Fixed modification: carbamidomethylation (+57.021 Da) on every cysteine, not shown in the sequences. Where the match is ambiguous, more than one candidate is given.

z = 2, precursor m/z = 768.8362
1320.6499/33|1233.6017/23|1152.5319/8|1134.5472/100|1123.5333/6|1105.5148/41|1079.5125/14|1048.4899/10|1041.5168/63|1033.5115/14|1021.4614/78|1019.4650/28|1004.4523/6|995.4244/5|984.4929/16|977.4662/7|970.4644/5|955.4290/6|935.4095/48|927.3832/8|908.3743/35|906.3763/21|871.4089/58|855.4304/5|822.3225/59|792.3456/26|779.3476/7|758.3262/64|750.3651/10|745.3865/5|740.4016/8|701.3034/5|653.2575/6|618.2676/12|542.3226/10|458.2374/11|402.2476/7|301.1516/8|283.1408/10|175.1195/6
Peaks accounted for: 175.12 y1 +R, 458.24 y4 +PGE, 618.27 y5 +C, 822.32 y7 +GM(ox), 935.41 y8 +L, 1048.49 y9 +L, 1105.51 y10 +G, 701.30 y6-CH4SO, 758.33 y7-CH4SO, 871.41 y8-CH4SO, 984.49 y9-CH4SO, 1041.52 y10-CH4SO
Sequences that fit:
1. GMDQGLLGM(ox)CPGER (0.99)
Mods: oxidation on M9 | Formula: C60H101N19O22S3 | Taxon: Homo sapiens | Precursor neutral mass: 1535.658 Da

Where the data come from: Organisms in this study: Homo sapiens and Toxoplasma gondii RH. Experimental condition: strain: RH AP2XII-1 mAID / AP2XI-2 mAID; material: infected human foreskin fibroblast cells; genotype: AP2XII-1 and AP2XI-2 conditional double knockdown (auxin-inducible degron); treatment: indole-3-acetic acid (AP2 depletion); time: 48 h; medium: DMEM with 10% fetal bovine serum. The proteins were cleaved with trypsin. The mass spectrometer used for acquisition was Q Exactive HF.